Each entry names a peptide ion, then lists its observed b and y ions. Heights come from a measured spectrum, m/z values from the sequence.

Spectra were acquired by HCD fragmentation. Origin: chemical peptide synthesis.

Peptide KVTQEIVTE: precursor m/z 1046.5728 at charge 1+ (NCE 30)
228.171 6 b2
249.108 5 y2
329.218 9 b3
457.277 14 b4
586.320 53 b5
699.404 96 b6
798.472 100 b7
899.520 35 b8

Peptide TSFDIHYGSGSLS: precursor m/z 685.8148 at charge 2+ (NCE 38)
106.050 41 y1
110.071 100 H immonium
189.087 84 b2
219.134 58 y2
336.155 4 b3
451.182 57 b4
504.725 2 b9 2+
507.241 2 y6
564.266 15 b5
670.304 7 y7
701.325 75 b6
807.363 14 y8
864.389 39 b7
920.447 6 y9
921.410 15 b8
1008.442 8 b9
1035.474 5 y10
1065.464 11 b10
1152.496 16 b11
1182.543 5 y11

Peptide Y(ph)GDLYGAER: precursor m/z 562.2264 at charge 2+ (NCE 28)
175.119 13 y1
301.058 68 b2
304.162 10 y2
375.199 8 y3
416.085 37 b3
432.220 99 y4
529.169 8 b4
595.283 100 y5
692.233 4 b5
708.367 30 y6
823.394 19 y7
880.416 16 y8

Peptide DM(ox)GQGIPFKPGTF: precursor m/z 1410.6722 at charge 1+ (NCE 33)
263.070 6 b2
267.134 4 y2
320.091 3 b3
324.155 2 y3
421.208 60 y4
448.150 8 b4
505.171 24 b5
549.303 46 y5
618.255 16 b6
696.372 3 y6
715.308 1 b7
793.424 100 y7
862.376 3 b8
906.508 3 y8
963.530 5 y9
1148.610 3 y11
1295.645 3 y12

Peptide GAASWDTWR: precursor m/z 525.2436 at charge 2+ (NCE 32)
129.066 57 b2
175.119 18 y1
200.103 33 b3
287.135 13 b4
361.198 12 y2
382.180 11 y5 2+
425.696 6 y6 2+
462.246 52 y3
577.273 97 y4
763.352 91 y5
850.384 100 y6
921.421 45 y7

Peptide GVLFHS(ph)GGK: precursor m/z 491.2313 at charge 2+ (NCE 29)
147.113 32 y1
157.097 72 b2
261.156 24 y3
270.181 66 b3
356.644 31 y6 2+
413.186 96 y7 2+
428.154 22 y4
554.309 10 b5
565.213 50 y5
712.281 100 y6
825.365 64 y7
835.350 10 b8

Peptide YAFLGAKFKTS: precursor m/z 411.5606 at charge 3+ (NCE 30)
106.050 9 y1
207.098 17 y2
235.108 26 b2
335.193 17 y3
369.711 30 y7 2+
426.253 65 y8 2+
482.261 26 y4
499.787 43 y9 2+
535.306 39 y10 2+
610.356 17 y5
681.393 9 y6
738.414 100 y7
851.499 48 y8